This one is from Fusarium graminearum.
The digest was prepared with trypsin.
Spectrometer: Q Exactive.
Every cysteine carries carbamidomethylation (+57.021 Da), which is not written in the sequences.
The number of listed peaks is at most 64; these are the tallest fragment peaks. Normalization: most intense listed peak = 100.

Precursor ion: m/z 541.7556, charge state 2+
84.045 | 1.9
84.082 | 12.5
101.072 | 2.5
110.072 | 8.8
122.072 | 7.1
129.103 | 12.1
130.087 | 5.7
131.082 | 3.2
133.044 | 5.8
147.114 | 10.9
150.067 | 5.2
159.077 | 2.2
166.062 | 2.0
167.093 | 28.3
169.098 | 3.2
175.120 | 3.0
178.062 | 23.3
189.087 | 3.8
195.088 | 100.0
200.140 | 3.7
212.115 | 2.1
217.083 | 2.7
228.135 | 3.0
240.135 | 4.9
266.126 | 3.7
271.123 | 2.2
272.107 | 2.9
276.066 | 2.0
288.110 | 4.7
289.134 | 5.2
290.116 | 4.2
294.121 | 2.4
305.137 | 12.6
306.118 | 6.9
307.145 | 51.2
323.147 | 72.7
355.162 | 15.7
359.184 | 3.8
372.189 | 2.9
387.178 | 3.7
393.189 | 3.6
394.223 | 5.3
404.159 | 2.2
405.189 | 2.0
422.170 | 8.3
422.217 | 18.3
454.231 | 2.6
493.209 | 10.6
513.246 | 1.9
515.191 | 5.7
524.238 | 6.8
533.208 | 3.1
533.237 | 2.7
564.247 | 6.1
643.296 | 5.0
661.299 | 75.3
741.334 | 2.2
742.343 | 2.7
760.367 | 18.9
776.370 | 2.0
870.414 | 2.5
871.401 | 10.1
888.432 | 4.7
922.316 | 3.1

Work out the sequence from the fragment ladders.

The precursor m/z of 541.7556 at charge 2+ translates to a neutral mass of 1081.497 Da.

Take water plus a proton (19.018) as the start and read the y series from the C-terminus:
y1 147.114: +128.096 = K
y2 307.145: +160.031 = C(+57.02)
y3 422.170: +115.025 = D
y4 493.209: +71.039 = A
y5 564.247: +71.038 = A
y6 661.299: +97.052 = P
y7 760.367: +99.068 = V
y8 888.432: +128.065 = Q
Last y ion to whole peptide (MH+): 194.07 = tentatively G + H, order unknown

b ladder, starting at 1.007 for a proton, read from the N-terminus:
b2 195.088: +194.081 = tentatively G + H, order unknown
b3 323.147: +128.059 = Q
b4 422.217: +99.070 = V
b? 776.370: +354.153 = an open gap
From the last b ion to the whole peptide (MH+, less water): 288.12 = tentatively C(+57.02) + K, order unknown

From these steps alone: <194.081>QVPAADCK.

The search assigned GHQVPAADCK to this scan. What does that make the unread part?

The gap of 194.081 is GH, calculated 194.080.
Peptide mass: 1081.497 Da (calculated).

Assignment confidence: confident, 99%
Explained peaks:
immonium Q-NH3	84.045
immonium K-NH3	84.082
immonium Q	101.072
immonium H	110.072
y1-H2O	129.103
y1-NH3	130.087
immonium C(cam)	133.044
y1	147.114
a2	167.093
PA internal	169.098
b2	195.088
QV-CO internal	200.140
QV internal	228.135
PAA internal	240.135
HQ internal	266.126
DC internal	276.066
y2-H2O	289.134
y2-NH3	290.116
b3-H2O	305.137
b3-NH3	306.118
y2	307.145
b3	323.147
PAAD internal	355.162
a4	394.223
y3-H2O	404.159
b4-NH3	405.189
y3	422.170
b4	422.217
y4	493.209
y9^2	513.246
PAADC internal	515.191
y5	564.247
y6-H2O	643.296
y6	661.299
y7	760.367
b8	776.370
y8-H2O	870.414
y8-NH3	871.401
y8	888.432